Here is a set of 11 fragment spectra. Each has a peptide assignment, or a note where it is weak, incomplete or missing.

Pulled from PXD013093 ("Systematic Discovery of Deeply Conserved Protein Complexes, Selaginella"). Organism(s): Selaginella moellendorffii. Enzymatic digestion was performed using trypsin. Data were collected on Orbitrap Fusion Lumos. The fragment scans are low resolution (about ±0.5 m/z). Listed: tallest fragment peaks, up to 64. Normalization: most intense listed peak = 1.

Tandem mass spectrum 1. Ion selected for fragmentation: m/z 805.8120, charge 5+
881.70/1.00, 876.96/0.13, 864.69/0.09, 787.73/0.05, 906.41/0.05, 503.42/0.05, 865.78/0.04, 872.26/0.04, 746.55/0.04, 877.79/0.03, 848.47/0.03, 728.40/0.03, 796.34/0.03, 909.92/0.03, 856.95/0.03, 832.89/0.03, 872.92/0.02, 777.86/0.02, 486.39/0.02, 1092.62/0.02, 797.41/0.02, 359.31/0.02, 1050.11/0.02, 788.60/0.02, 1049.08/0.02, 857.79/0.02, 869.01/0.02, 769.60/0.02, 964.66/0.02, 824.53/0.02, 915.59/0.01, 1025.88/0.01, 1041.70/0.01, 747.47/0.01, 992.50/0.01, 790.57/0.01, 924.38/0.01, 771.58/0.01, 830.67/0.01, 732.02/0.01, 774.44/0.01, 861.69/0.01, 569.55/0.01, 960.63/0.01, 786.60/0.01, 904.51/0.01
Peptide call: RPTTNFMEVVQRDINASM(+15.99)RGILVDWLVEVAEEYK (0.30) or RPTTNFM(+15.99)EVVQRDINASMRGILVDWLVEVAEEYK (0.25)
Marked peaks (best match): 881.70 [y15++] | 848.47 [b7]

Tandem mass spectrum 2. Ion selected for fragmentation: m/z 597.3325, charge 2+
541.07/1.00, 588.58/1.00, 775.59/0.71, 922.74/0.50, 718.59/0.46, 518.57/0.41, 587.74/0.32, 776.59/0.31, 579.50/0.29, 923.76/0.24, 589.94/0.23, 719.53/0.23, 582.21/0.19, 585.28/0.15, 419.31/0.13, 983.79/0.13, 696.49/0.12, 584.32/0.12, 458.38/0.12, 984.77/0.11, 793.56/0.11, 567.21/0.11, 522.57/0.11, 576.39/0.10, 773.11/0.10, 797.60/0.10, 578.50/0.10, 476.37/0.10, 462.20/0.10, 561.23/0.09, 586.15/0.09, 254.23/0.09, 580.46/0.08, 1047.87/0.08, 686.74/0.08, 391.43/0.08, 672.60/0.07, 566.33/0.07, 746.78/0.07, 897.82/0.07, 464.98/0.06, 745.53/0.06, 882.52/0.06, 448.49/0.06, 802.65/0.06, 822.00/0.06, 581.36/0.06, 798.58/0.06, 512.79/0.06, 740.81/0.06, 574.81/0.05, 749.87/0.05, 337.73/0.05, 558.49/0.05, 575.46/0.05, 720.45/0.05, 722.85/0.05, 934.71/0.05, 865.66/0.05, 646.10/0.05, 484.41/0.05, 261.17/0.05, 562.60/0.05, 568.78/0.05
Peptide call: GTLFGPVDIFK (0.99)
Formula: C58H88N12O15
Calculated mass: 1192.6492 Da
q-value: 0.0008
Marked peaks: 588.58 [precursor-H2O++] | 775.59 [y7] | 922.74 [y8] | 718.59 [y6] | 518.57 [y9++] | 776.59 [y7 isotope] | 923.76 [y8 isotope] | 719.53 [y6 isotope] | 419.31 [b4] | 458.38 [b5-H2O] | 522.57 [y4] | 476.37 [b5] | 462.20 [y8++] | 254.23 [b3-H2O] | 1047.87 [b10] | 391.43 [a4] | 672.60 [b7] | 882.52 [b9-H2O] | 448.49 [a5]

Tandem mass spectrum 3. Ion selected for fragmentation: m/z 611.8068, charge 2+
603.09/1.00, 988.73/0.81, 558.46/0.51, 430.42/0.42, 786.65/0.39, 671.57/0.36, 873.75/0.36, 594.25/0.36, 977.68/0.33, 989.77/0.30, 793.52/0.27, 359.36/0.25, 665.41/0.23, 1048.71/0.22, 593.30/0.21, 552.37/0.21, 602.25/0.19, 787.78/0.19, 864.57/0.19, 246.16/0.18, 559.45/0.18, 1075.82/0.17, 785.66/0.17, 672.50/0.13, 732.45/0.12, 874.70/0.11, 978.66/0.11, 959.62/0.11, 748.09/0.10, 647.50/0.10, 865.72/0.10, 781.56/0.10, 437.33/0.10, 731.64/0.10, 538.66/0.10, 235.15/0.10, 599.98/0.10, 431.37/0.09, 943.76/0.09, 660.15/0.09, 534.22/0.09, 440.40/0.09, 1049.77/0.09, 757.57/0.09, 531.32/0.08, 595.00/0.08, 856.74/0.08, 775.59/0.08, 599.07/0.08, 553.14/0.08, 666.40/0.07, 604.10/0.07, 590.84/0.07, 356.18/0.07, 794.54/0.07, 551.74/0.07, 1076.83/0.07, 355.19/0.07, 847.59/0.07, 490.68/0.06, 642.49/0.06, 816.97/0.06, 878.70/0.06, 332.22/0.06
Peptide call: FSDSDLQALAR (0.99)
Formula: C52H83N15O19
Calculated mass: 1221.5990 Da
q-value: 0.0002
Marked peaks: 603.09 [precursor-H2O++] | 988.73 [y9] | 558.46 [y5] | 430.42 [y4] | 786.65 [y7] | 671.57 [y6] | 873.75 [y8] | 977.68 [b9] | 989.77 [y9 isotope] | 793.52 [b7] | 359.36 [y3] | 665.41 [b6] | 1048.71 [b10] | 552.37 [b5] | 787.78 [y7 isotope] | 864.57 [b8] | 559.45 [y5 isotope] | 1075.82 [y10] | 672.50 [y6 isotope] | 874.70 [y8 isotope] | 978.66 [b9 isotope] | 959.62 [b9-H2O] | 647.50 [b6-H2O] | 865.72 [b8 isotope] | 437.33 [b4] | 538.66 [y10++] | 235.15 [b2] | 431.37 [y4 isotope] | 1049.77 [b10 isotope] | 775.59 [b7-H2O] | 666.40 [b6 isotope] | 794.54 [b7 isotope] | 1076.83 [y10 isotope] | 847.59 [b8-NH3] | 332.22 [b3-H2O]

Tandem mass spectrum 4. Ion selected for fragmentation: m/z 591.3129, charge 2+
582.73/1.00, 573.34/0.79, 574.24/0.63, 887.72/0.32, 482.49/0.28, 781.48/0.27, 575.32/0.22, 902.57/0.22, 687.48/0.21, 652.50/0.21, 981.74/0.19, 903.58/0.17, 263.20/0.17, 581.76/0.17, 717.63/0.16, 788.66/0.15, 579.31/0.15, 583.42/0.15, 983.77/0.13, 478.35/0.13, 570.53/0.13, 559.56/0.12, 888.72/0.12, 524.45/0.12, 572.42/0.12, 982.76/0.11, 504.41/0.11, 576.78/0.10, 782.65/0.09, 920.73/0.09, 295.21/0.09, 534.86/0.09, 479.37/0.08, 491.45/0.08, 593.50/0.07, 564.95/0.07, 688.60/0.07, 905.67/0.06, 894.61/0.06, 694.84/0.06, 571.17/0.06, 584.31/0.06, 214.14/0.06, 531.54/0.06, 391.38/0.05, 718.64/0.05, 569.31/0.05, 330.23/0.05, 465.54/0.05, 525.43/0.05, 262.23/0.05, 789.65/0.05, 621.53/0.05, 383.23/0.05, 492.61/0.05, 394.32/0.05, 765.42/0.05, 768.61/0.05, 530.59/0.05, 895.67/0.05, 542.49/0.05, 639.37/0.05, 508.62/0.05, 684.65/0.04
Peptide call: LSSLEQYVSR (0.99)
Formula: C51H84N14O18
Calculated mass: 1180.6088 Da
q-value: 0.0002
Marked peaks: 582.73 [precursor-H2O++] | 781.48 [y6] | 902.57 [b8-H2O] | 652.50 [y5] | 981.74 [y8] | 524.45 [y4] | 982.76 [y8 isotope] | 782.65 [y6 isotope] | 920.73 [b8] | 534.86 [y9++] | 491.45 [y8++] | 894.61 [y7] | 391.38 [y6++] | 525.43 [y4 isotope] | 262.23 [y2] | 383.23 [b4-H2O] | 530.59 [b5] | 895.67 [y7 isotope]

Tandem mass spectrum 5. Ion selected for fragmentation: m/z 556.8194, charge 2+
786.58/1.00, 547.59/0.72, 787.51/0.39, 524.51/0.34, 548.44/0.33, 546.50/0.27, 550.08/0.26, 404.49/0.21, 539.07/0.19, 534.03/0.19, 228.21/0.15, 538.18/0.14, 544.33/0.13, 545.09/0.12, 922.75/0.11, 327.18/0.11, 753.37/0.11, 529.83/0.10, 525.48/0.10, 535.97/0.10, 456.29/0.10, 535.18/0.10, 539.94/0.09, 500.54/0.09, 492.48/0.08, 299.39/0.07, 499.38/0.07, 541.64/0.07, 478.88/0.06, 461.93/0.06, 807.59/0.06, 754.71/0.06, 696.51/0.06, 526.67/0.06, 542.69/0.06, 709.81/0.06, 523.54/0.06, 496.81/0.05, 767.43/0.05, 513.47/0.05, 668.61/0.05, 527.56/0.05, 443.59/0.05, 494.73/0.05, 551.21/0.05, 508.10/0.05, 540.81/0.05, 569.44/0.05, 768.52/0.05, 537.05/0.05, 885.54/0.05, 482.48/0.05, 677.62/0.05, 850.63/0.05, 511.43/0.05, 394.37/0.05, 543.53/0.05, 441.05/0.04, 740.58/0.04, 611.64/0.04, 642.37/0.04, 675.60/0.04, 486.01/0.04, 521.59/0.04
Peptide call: GVAVPALDKDK (0.90)
Formula: C49H85N13O16
Calculated mass: 1111.6237 Da
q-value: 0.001
Marked peaks: 786.58 [y7] | 547.59 [precursor-H2O++] | 787.51 [y7 isotope] | 228.21 [b3] | 327.18 [b4] | 299.39 [a4] | 885.54 [y8]

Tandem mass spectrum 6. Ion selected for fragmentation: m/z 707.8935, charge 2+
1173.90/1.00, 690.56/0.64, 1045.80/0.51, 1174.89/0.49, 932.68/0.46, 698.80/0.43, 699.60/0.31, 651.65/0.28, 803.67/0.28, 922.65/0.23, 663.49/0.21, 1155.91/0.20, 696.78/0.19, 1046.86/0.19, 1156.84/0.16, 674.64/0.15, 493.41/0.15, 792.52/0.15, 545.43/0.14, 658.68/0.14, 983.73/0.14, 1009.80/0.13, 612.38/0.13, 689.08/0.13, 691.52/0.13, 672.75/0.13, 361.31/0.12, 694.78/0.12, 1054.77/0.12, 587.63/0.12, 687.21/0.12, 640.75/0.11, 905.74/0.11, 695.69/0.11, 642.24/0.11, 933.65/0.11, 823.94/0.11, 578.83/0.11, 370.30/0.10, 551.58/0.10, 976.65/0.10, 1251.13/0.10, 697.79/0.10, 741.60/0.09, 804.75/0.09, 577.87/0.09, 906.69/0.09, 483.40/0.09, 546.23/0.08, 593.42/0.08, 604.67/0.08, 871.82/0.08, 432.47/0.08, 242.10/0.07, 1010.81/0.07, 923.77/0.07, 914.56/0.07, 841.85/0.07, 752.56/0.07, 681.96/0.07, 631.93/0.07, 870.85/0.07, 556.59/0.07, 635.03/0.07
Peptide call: IQQLEEEIATLK (0.99)
Formula: C62H107N15O22
Calculated mass: 1413.7715 Da
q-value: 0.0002
Species: Selaginella moellendorffii
Marked peaks: 1173.90 [y10] | 1045.80 [y9] | 1174.89 [y10 isotope] | 932.68 [y8] | 698.80 [precursor-H2O++] | 651.65 [y11++] | 803.67 [y7] | 1155.91 [b10 or y10-H2O] | 1046.86 [y9 isotope] | 674.64 [y6] | 545.43 [y5] | 983.73 [b8] | 612.38 [b5] | 361.31 [y3] | 1054.77 [b9] | 587.63 [y10++] | 933.65 [y8 isotope] | 370.30 [b3] | 741.60 [b6] | 804.75 [y7 isotope] | 483.40 [b4] | 432.47 [y4] | 914.56 [y8-H2O]

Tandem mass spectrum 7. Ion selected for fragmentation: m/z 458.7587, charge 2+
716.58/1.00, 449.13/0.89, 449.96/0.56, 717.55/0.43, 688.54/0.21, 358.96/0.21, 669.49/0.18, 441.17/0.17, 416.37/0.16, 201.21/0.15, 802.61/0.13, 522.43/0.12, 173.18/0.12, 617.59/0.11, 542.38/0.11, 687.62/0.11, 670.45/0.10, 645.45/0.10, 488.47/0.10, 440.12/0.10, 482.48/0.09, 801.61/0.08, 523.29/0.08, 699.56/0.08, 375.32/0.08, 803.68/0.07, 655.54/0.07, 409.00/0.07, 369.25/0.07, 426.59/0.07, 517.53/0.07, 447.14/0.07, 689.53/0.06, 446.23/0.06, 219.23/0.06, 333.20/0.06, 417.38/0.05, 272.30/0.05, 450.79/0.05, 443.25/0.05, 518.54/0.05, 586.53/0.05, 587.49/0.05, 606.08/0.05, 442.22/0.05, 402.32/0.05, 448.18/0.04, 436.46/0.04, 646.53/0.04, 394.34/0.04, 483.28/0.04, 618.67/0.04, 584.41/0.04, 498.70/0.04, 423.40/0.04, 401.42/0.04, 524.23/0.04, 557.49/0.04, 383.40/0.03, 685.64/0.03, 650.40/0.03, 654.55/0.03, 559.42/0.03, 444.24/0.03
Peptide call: AEVEIISR (0.80) or AEVELLSR (0.05)
Marked peaks (best match): 716.58 [y6] | 717.55 [y6 isotope] | 358.96 [y6++] | 201.21 [b2] | 173.18 [a2] | 617.59 [y5] | 542.38 [b5] | 488.47 [y4] | 699.56 [y6-NH3] | 375.32 [y3] | 655.54 [b6] | 272.30 [a3] | 618.67 [y5 isotope]

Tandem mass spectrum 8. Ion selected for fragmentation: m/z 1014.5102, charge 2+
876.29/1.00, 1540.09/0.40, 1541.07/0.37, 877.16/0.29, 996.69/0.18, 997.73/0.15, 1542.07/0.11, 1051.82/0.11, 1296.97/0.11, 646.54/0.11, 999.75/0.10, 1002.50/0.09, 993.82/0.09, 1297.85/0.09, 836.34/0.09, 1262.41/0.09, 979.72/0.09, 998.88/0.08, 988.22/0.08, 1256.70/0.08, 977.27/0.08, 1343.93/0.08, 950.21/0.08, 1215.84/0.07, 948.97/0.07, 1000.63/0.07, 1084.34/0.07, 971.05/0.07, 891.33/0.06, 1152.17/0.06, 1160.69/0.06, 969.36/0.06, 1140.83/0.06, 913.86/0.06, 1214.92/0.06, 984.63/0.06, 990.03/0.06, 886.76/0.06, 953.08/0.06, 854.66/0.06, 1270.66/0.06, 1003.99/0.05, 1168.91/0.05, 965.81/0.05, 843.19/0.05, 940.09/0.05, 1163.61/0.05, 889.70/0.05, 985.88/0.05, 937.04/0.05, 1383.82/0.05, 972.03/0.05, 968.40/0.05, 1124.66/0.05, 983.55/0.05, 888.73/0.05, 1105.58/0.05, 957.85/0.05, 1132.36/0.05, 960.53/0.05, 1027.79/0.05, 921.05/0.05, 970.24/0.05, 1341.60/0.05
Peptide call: TSQATPVEYYELGAVMLR (0.90)
Formula: C90H142N22O29S
Calculated mass: 2027.0034 Da
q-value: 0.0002
Species: Selaginella moellendorffii
Marked peaks: 1540.09 [y13] | 1541.07 [y13 isotope] | 1051.82 [y9] | 646.54 [y6] | 1343.93 [y11] | 1140.83 [b10] | 1214.92 [y10] | 888.73 [y8]

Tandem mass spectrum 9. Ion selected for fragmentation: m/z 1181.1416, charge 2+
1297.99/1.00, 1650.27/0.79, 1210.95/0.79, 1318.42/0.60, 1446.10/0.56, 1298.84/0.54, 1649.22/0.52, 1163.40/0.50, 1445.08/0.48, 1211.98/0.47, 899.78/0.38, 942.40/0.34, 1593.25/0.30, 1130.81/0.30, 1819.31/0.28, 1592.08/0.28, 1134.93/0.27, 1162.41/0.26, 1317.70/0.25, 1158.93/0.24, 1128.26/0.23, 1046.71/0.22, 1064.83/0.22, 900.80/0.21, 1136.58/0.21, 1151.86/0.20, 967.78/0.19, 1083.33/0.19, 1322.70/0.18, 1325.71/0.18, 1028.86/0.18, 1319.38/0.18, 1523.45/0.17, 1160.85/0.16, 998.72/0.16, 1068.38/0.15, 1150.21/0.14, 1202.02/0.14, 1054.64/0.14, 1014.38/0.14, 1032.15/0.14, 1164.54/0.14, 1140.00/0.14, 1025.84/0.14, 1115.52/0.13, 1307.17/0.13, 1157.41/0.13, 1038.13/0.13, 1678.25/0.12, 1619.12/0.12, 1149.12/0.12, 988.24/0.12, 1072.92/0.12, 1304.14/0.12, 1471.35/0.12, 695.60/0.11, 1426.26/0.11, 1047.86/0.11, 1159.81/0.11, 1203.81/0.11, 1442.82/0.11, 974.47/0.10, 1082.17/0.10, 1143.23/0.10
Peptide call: LIGSTAGLGFFSPDVSGALLVDPK (0.45) or LIGSTAGLGFFSPDVSGALIVDPK (0.45)
Marked peaks (best match): 1297.99 [y13] | 1210.95 [y12] | 1298.84 [y13 isotope] | 1649.22 [y16] | 1445.08 [y14] | 1211.98 [y12 isotope] | 899.78 [y9] | 1593.25 [y15 isotope] | 1819.31 [y18] | 1592.08 [y15] | 1064.83 [b11] | 900.80 [y9 isotope] | 1151.86 [b12] | 998.72 [y10] | 1068.38 [y22++] | 1678.25 [b18] | 695.60 [b8-H2O]

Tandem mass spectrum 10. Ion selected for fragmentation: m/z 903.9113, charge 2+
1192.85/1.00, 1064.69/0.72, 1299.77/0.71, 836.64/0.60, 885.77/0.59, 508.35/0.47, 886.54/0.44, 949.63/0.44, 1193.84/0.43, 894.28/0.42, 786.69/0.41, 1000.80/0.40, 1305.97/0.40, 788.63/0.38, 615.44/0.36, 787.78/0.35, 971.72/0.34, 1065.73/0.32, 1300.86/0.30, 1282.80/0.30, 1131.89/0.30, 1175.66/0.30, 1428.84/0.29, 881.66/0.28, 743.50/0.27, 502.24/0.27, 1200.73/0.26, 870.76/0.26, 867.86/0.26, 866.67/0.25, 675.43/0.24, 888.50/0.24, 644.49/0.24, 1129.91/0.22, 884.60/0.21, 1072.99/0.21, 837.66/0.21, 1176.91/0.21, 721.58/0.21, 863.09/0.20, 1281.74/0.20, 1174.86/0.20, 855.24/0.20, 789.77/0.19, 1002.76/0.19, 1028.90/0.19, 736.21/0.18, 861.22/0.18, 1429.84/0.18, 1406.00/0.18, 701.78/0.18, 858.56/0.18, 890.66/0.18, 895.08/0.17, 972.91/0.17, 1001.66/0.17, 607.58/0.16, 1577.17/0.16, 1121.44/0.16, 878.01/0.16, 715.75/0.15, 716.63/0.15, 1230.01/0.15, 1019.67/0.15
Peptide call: DAEDAIQDLDNVEFGR (0.99)
Formula: C75H115N21O31
Calculated mass: 1805.8068 Da
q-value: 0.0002
Marked peaks: 1192.85 [y10] | 1064.69 [y9] | 1299.77 [b12] | 836.64 [y7] | 508.35 [y4] | 949.63 [y8] | 1193.84 [y10 isotope] | 1305.97 [y11] | 615.44 [b6] | 971.72 [b9] | 1065.73 [y9 isotope] | 1300.86 [b12 isotope] | 1282.80 [b12-NH3] | 1428.84 [b13] | 743.50 [b7] | 502.24 [b5] | 1200.73 [b11] | 837.66 [y7 isotope] | 721.58 [y6] | 1281.74 [b12-H2O] | 1429.84 [b13 isotope] | 858.56 [b8] | 972.91 [b9 isotope] | 607.58 [y5]

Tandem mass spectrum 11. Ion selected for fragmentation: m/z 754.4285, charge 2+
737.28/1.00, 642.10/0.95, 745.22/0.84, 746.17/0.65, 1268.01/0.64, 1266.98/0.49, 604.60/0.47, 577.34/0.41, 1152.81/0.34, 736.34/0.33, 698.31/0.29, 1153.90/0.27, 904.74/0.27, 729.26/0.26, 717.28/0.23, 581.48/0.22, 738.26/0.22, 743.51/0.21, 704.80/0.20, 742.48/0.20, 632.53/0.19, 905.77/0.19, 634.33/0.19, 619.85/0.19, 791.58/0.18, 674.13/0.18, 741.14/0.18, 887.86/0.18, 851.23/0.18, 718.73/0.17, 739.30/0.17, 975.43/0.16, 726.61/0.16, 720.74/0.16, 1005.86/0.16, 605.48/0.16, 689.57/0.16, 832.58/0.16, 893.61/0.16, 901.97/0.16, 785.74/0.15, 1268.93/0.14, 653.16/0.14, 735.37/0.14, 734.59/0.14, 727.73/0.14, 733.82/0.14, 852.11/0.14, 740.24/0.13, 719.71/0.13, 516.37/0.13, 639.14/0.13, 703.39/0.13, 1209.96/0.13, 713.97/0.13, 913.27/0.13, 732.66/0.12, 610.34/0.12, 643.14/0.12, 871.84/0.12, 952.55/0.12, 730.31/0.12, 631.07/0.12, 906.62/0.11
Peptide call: IQGGPPQLITIGADK (0.98)
Formula: C67H114N18O21
Calculated mass: 1506.8406 Da
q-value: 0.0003
Marked peaks: 745.22 [precursor-H2O++] | 1266.98 [y13] | 604.60 [y6] | 1152.81 [y11] | 1153.90 [y11 isotope] | 904.74 [b9] | 905.77 [b9 isotope] | 791.58 [b8] | 1005.86 [b10] | 605.48 [y6 isotope] | 1209.96 [y12]